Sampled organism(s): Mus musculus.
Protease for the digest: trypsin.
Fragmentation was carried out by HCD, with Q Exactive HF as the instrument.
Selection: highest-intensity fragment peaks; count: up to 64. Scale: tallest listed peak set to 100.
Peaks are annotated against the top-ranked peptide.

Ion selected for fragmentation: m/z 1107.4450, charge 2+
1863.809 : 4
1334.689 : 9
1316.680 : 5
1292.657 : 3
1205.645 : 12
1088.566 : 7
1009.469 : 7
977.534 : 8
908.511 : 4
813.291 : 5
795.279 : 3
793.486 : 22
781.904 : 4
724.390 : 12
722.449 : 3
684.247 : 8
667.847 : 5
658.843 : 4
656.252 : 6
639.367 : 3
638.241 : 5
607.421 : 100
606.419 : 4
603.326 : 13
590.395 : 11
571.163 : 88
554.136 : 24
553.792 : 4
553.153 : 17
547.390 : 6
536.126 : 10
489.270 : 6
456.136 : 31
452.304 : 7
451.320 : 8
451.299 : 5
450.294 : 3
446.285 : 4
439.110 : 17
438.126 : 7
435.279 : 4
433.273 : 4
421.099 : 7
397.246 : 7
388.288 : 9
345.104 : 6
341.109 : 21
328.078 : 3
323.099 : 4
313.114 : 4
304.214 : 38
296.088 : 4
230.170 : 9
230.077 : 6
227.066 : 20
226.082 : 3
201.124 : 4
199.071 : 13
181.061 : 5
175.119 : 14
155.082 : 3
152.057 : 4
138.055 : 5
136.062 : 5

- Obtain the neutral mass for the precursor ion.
  M = (m/z − 1.00728) × 2 = 2212.875 Da.

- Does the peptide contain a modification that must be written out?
  Yes, it has acetylation on the N-terminus, phosphorylation on S1, phosphorylation on S10 and a TMTpro tag on K14.

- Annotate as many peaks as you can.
  y1 175.119, b2-H3PO4 227.066, int(DN) 230.077, b3-H3PO4 341.109, int(DND) 345.104, b4-H3PO4 456.136, y7-H3PO4^2 553.792, b5-H3PO4 571.163, y2-NH3 590.395, y8-H3PO4^2 603.326, y2 607.421, y9-H3PO4^2 667.847, b6-H3PO4 684.247, y3 722.449, y10-H3PO4^2 724.390, y11-H3PO4^2 781.904, y4 793.486, b7-H3PO4 813.291, y5 908.511, y6-H3PO4 977.534, y8-H3PO4 1205.645, y9-H3PO4 1334.689

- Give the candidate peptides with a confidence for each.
  (+42.01)-S(+79.97)DNDDIEVES(+79.97)DADK(+304.21)R
Confidence in the match: confident

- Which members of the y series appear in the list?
  y1, y2, y3, y4 and y5.